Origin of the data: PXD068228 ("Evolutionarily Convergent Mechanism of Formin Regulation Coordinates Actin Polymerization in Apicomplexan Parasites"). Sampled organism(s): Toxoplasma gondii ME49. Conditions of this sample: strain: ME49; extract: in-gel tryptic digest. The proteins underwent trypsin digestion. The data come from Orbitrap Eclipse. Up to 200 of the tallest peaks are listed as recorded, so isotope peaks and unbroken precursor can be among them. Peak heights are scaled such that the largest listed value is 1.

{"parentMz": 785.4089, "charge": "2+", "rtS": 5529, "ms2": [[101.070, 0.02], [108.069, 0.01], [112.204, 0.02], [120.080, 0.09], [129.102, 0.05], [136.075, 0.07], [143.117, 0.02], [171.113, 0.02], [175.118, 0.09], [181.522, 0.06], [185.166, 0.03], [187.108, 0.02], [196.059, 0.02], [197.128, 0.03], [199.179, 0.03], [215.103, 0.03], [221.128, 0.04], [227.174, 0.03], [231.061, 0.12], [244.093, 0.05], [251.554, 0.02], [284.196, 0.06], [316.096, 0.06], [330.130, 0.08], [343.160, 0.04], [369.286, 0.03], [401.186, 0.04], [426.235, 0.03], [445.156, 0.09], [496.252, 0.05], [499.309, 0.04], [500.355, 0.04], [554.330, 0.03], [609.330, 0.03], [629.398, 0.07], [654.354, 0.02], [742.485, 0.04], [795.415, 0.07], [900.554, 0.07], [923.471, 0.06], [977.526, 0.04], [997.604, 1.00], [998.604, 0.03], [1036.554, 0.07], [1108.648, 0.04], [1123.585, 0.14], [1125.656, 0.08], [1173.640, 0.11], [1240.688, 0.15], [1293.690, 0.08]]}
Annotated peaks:
m/z 101.070: Q immonium
m/z 175.118: y1
m/z 187.108: DV-28 internal
m/z 199.179: LL-28 internal
m/z 215.103: DV internal
m/z 227.174: LL internal
m/z 231.061: b2
m/z 244.093: DQ internal
m/z 330.130: b3
m/z 343.160: VDQ internal
m/z 445.156: b4
m/z 499.309: y9^2+
m/z 500.355: y4
m/z 554.330: y10-18^2+
m/z 629.398: y5
m/z 742.485: y6
m/z 900.554: y8
m/z 997.604: y9
m/z 998.604: y9 isotope
m/z 1108.648: y10-17
m/z 1125.656: y10
m/z 1240.688: y11
Peptide call: DDVDQPSALELLVR
Probability: 0.99
Lower-ranked matches: none
Modifications: none | Formula: C67H112N18O25 | Matched intensity: 62% | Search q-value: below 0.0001 | Organism: Toxoplasma gondii | Precursor neutral mass: 1568.803 Da